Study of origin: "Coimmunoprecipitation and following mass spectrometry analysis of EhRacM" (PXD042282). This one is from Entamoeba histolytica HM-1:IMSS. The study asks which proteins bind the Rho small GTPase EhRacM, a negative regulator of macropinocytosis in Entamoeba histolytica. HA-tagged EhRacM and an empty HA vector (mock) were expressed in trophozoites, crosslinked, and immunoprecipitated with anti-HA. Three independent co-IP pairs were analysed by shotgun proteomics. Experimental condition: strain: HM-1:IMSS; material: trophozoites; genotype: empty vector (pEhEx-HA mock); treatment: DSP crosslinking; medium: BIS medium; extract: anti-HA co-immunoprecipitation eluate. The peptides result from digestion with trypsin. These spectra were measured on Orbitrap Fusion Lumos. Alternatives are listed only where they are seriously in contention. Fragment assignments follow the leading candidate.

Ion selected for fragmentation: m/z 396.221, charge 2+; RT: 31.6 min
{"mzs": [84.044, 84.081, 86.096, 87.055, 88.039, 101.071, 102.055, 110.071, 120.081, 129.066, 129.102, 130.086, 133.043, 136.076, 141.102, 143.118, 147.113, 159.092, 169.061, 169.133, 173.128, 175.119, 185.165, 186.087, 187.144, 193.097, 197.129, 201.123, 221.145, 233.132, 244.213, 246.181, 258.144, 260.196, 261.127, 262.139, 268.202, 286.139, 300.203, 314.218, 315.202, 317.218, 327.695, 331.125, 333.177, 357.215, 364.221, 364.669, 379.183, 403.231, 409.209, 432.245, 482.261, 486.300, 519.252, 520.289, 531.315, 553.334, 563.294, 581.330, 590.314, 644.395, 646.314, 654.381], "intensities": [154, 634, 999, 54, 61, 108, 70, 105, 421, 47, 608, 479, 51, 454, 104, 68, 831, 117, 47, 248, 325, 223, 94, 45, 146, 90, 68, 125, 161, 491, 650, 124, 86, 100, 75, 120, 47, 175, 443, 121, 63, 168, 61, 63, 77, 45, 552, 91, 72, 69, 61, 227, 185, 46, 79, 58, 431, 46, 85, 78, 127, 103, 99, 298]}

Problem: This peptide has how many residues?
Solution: The peptide has 7 residues.

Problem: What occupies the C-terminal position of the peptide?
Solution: Lysine [K].

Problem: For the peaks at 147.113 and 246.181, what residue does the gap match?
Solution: Measured gap 99.068 versus residue mass 99.068: a match to valine (V).

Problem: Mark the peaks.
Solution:
147.113  y1+
246.181  y2+
317.218  y3+
432.245  y4+
531.315  y5+
644.395  y6+
261.127  b2+
129.102  y1-H2O+
130.086  y1-NH3+
197.129  b2-CH4SO+
482.261  b5-CH4SO+
581.330  b6-CH4SO+
233.132  a2+
364.221  precursor-CH4SO++
286.139  int. VDA
84.081  immonium K-NH3
86.096  immonium L/I
88.039  immonium D

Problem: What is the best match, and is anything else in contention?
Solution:
1. M(+15.99)IVDAVK (confidence 99%)

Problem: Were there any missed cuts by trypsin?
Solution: No.

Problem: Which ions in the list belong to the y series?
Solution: y1, y2, y3, y4, y5 and y6.